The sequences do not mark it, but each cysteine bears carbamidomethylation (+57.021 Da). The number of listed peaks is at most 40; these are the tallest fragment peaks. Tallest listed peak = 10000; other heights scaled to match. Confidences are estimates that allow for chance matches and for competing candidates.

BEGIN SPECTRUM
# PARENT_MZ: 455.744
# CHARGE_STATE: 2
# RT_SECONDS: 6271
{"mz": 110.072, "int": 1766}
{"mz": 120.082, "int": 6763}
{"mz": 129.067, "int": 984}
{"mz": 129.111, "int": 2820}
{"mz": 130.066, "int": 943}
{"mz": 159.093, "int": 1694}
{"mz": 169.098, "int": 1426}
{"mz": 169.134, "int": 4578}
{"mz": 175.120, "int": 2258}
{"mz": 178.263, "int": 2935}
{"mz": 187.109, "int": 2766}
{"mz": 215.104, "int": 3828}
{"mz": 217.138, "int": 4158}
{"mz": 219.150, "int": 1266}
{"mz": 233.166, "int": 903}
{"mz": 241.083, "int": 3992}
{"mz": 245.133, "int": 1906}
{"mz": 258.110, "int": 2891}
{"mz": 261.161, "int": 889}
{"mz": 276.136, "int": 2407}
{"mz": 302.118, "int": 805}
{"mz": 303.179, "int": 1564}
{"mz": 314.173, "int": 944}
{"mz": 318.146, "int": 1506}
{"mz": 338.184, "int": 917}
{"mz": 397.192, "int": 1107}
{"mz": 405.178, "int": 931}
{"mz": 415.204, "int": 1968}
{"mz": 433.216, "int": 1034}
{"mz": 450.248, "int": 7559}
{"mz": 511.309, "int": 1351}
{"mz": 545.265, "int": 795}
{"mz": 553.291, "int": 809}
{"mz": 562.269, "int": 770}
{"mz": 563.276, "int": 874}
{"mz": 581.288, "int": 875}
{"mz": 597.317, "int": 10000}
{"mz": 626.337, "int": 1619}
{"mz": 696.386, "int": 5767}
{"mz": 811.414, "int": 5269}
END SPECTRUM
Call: VDVFFAGR
Reliability: 99%
Modifications: none
Elemental formula: C43H63N11O11
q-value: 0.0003
From protein: Ribose ABC transporter, ATP-binding protein (RHE_PD00088, Q8KL16)
Position in protein: 474-481
Taxon: Rhizobium etli
Observed mass: 909.473 Da
Stretches of unproven order: A6-G7
Peak annotations: imm F 120.082 | AG internal 129.067 | y_1 175.120 | a_2 187.109 | b_2 215.104 | FAG internal 276.136 | y_3 303.179 | b_3 314.173 | y_4 450.248 | y_5 597.317 | y_6 696.386 | y_7 811.414

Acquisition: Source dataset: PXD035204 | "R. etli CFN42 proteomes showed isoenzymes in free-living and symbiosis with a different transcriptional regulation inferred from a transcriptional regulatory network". The sample was taken from Rhizobium etli CFN 42. Recorded for this sample: strain: CFN42; material: bacteroids from root nodules; setting: symbiosis with Phaseolus vulgaris; time: 18 days post-inoculation. Digestion enzyme: trypsin. Setup: LTQ, HCD.